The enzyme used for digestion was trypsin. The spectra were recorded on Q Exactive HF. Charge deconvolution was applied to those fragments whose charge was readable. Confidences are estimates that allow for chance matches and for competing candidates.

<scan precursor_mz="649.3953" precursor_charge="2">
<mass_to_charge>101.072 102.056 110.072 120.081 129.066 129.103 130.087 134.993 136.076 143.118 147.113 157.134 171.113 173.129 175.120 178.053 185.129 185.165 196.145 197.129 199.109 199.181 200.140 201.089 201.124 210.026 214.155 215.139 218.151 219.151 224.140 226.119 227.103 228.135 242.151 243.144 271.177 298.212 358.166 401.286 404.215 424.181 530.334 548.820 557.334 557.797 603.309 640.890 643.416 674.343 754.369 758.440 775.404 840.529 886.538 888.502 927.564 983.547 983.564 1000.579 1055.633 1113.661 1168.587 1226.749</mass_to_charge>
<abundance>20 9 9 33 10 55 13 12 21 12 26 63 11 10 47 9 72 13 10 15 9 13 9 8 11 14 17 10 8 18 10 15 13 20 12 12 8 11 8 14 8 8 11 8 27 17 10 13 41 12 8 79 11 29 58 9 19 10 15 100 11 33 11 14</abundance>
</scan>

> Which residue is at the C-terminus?
Arginine, symbol R.

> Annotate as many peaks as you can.
175.120 [y1], 401.286 [y3], 530.334 [y4], 643.416 [y5], 758.440 [y6], 886.538 [y7], 1000.579 [y8], 1113.661 [y9], 557.334 [y9++], 1226.749 [y10], 185.129 [b2], 298.212 [b3], 271.177 [y2-NH3], 983.547 [y8-NH3], 548.820 [y9-NH3++], 157.134 [a2], 640.890 [precursor-NH3++], 200.140 [int. LN-CO], 228.135 [int. LN], 243.144 [int. NK], 102.056 [imm E]

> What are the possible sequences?
ALLNKDLEIIR, probability 99%

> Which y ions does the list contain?
y1, y3, y4, y5, y6, y7, y8, y9 and y10.

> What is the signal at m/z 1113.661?
That peak, m/z 1113.661, is y9: the last 9 residues (LNKDLEIIR), charge 1+.